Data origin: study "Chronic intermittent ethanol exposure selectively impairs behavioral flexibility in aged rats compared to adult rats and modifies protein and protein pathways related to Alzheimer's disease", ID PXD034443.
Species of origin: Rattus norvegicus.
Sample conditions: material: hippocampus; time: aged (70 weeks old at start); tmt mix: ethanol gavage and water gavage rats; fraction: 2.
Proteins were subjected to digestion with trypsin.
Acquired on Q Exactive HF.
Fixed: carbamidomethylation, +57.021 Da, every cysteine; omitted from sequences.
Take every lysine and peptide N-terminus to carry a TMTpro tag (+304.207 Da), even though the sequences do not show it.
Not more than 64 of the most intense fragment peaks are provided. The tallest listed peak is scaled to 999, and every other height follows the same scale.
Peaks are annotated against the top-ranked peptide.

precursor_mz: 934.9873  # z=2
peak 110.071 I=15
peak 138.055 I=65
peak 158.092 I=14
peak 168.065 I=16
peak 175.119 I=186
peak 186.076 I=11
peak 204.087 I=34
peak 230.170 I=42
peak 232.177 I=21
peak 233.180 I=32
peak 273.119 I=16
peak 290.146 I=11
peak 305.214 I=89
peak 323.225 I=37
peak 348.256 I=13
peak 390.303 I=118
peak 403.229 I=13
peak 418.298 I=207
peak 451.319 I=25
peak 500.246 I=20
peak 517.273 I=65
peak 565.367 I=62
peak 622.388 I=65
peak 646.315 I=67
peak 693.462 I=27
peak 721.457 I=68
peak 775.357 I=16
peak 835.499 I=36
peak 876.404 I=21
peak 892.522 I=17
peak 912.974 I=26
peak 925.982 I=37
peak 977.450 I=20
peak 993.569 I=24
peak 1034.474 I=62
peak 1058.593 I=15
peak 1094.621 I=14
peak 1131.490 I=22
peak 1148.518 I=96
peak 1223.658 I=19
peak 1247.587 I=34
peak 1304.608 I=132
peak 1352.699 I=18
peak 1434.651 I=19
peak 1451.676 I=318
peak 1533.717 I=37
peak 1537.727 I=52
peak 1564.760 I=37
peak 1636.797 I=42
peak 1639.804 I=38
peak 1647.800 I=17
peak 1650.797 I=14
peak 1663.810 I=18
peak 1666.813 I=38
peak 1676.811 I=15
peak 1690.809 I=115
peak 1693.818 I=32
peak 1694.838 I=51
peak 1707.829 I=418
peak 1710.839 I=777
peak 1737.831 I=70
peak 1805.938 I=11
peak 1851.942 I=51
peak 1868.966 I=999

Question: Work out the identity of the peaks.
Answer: 175.119 = y1 +R | 290.146 = y2 +D | 403.229 = y3 +L | 517.273 = y4 +N | 646.315 = y5 +E | 775.357 = y6 +E | 876.404 = y7 +T | 977.450 = y8 +T | 1034.474 = y9 +G | 1148.518 = y10 +N | 1247.587 = y11 +V | 1304.608 = y12 +G | 1451.676 = y13 +F | 418.298 = b1 +I | 565.367 = b2 +F | 622.388 = b3 +G | 721.457 = b4 +V | 835.499 = b5 +N | 892.522 = b6 +G | 993.569 = b7 +T | 1094.621 = b8 +T | 1223.658 = b9 +E | 1352.699 = b10 +E | 158.092 = y1-NH3 | 273.119 = y2-NH3 | 500.246 = y4-NH3 | 1131.490 = y10-NH3 | 1434.651 = y13-NH3 | 390.303 = a1 | 693.462 = a4 | 925.982 = p-H2O²⁺ | 1868.966 = p | 305.214 = intact tag

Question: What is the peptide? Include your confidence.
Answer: IFGVNGTTEENLDR
Match probability: 99%
Competing matches: none

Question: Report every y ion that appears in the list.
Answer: y1, y2, y3, y4, y5, y6, y7, y8, y9, y10, y11, y12 and y13.

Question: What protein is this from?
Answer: Syntaxin binding protein 3 (Stxbp3, Q99PV2), residues 412 to 425.

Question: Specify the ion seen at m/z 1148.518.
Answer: m/z 1148.518 is due to y10, that is, the last 10 residues (NGTTEENLDR), charge 1+.